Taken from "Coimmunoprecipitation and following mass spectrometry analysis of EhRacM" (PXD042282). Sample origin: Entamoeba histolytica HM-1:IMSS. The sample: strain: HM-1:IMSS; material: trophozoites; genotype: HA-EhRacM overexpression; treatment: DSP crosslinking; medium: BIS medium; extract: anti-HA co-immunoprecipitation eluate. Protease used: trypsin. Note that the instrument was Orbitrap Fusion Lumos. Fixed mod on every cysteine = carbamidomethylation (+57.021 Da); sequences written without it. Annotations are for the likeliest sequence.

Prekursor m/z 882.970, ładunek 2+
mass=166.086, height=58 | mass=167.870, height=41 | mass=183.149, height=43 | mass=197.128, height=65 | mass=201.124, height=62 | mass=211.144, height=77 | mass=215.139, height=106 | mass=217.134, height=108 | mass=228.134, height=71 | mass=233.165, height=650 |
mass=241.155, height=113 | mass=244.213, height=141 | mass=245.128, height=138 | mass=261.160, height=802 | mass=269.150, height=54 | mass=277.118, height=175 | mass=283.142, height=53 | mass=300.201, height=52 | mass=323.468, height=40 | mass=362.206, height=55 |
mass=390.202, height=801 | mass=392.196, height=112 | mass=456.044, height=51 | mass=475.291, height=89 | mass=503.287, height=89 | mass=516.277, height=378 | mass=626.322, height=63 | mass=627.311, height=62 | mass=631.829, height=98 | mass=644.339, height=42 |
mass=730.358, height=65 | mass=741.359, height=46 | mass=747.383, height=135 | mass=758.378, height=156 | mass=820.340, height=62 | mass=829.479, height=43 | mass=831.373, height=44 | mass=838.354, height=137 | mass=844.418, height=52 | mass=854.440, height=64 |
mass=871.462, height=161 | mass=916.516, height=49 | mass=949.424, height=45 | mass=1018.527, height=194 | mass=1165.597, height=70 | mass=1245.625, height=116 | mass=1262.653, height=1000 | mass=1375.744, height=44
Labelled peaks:
* 516.277 = y5+
* 644.339 = y6+
* 758.378 = y7+
* 871.462 = y8+
* 1018.527 = y9+
* 1165.597 = y10+
* 1262.653 = y11+
* 631.829 = y11++
* 1375.744 = y12+
* 261.160 = b2+
* 390.202 = b3+
* 503.287 = b4+
* 626.322 = y6-H2O+
* 627.311 = y6-NH3+
* 741.359 = y7-NH3+
* 854.440 = y8-NH3+
* 1245.625 = y11-NH3+
* 233.165 = a2+
* 362.206 = a3+
* 475.291 = a4+
* 183.149 = IP-CO internal
* 211.144 = IP internal
* 217.134 = PF-CO internal
* 228.134 = LN internal
* 245.128 = PF internal
* 277.118 = FE internal
* 392.196 = PFF internal
* 747.383 = PFFLNQ internal
Top hit: LFEIPFFLNQPSANK - 0.95
Modified residues: none; Molecular formula: C85H125N19O22; Calculated mass: 1763.9247 Da; Matched intensity: 81%; Backbone bonds with an ion: 9 of 14; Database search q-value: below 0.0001; Source protein: Leucine-rich repeat containing protein (EHI_058070, B1N484); Taxon: Entamoeba histolytica